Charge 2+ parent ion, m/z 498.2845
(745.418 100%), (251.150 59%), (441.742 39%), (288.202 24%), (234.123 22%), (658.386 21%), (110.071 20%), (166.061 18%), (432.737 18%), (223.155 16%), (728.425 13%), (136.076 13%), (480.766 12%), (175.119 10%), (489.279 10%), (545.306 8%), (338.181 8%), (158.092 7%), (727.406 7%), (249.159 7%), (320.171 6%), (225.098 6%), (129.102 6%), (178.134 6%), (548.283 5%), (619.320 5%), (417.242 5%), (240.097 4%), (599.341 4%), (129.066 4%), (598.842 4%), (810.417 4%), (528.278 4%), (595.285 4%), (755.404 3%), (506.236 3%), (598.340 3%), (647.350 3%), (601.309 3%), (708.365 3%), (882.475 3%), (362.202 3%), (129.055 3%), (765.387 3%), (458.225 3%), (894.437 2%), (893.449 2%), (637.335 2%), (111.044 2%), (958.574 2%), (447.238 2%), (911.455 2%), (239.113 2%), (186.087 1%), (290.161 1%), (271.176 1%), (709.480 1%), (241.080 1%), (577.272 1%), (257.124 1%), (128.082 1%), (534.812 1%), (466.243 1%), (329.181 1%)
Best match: LHSLQEIR
Confidence in the match: 0.99
Modifications: none
Formula: C43H74N14O13
Precursor mass error: -1.5 ppm
Intensity explained: 68%
Cleavages seen: 7 of 7
Observed mass: 994.554 Da
Residues the ladder does not order: none
Explained peaks: y6 (745.418), b2 (251.150), y7++ (441.742), y2 (288.202), y5 (658.386), H immonium (110.071), y7-H2O++ (432.737), a2 (223.155), y1 (175.119), p-H2O++ (489.279), y4 (545.306), b3 (338.181), y1-NH3 (158.092), y6-H2O (727.406), b3-H2O (320.171), HS internal (225.098), y3 (417.242), y4-NH3 (528.278), b6 (708.365), y7 (882.475), SLQE internal (458.225), y2-NH3 (271.176), HSLQ internal (466.243), SLQ internal (329.181)

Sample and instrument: Sample from Homo sapiens. Precursors were fragmented using HCD.